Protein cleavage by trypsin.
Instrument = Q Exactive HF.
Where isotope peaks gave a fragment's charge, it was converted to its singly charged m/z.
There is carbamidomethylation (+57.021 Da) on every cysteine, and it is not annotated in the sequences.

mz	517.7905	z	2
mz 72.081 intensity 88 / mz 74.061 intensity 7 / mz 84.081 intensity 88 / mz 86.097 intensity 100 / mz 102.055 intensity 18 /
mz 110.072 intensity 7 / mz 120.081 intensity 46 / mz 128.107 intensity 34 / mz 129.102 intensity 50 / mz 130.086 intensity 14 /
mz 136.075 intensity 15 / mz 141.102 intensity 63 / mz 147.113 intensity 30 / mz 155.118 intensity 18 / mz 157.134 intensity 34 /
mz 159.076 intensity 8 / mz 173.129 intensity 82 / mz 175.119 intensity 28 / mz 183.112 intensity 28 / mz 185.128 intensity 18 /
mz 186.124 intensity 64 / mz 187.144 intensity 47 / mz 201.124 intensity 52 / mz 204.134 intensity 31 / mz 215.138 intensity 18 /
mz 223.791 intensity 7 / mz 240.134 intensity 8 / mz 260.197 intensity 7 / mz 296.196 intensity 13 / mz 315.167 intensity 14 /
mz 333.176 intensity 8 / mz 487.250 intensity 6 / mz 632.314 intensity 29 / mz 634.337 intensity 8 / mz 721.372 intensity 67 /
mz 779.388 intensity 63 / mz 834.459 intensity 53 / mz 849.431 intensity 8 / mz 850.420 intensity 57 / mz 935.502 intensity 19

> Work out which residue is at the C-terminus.
Lysine, K.

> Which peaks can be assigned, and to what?
m/z 72.081: imm V
m/z 74.061: imm T
m/z 84.081: imm K-NH3
m/z 86.097: imm L/I
m/z 129.102: y1-H2O
m/z 130.086: y1-NH3
m/z 147.113: y1
m/z 159.076: int. GT
m/z 173.129: a2
m/z 183.112: b2-H2O
m/z 187.144: int. TL-CO
m/z 201.124: b2
m/z 215.138: int. TL
m/z 260.197: y2
m/z 296.196: b3-H2O
m/z 634.337: y6
m/z 721.372: y7
m/z 834.459: y8
m/z 935.502: y9

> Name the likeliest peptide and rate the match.
VTLSDGTTIK
Assignment confidence: 99%

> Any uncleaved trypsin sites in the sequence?
No.

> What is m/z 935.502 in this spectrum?
Assignment for m/z 935.502: y9, i.e. the last 9 residues (TLSDGTTIK), charge 1+.